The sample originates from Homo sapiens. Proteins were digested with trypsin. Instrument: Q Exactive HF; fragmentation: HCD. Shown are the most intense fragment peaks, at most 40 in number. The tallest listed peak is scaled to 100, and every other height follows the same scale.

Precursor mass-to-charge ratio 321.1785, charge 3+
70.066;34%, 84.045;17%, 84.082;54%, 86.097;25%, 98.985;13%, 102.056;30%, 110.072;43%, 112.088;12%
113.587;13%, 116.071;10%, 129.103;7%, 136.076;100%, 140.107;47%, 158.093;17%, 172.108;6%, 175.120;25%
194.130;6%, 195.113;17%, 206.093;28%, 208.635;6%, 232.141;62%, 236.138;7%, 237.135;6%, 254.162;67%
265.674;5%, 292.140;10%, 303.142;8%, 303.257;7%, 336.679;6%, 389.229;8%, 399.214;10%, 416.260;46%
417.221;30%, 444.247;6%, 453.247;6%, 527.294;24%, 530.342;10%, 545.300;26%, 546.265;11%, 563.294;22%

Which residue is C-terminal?
R = arginine.

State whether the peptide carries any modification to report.
Yes, it has propionylation on K5.

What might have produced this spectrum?
#1 RPYEK[Propionyl]GR [90%]

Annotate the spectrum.
ion	m/z
imm Y	136.076
b(2)	254.162
y(2)	232.141
y(3)	416.260
imm P	70.066
imm E	102.056
b(3)	417.221
y(4)	545.300
y(1)	175.120
y(4)-18	527.294
imm E-18	84.045
y(1)-17	158.093
imm R-17	112.088
b(4)	546.265
b(3)-18	399.214
a(3)	389.229
y(3)^2	208.635
b(2)-17	237.135

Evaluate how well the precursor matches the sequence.
With a calculated m/z of 321.1786, the error comes to -0.5 ppm.

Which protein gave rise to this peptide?
DnaJ homolog subfamily A member 1 (DNAJA1, P31689), residues 313 to 319.

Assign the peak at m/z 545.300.
m/z 545.300 represents y(4), namely the last 4 residues (EKGR), charge 1+.

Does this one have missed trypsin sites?
No.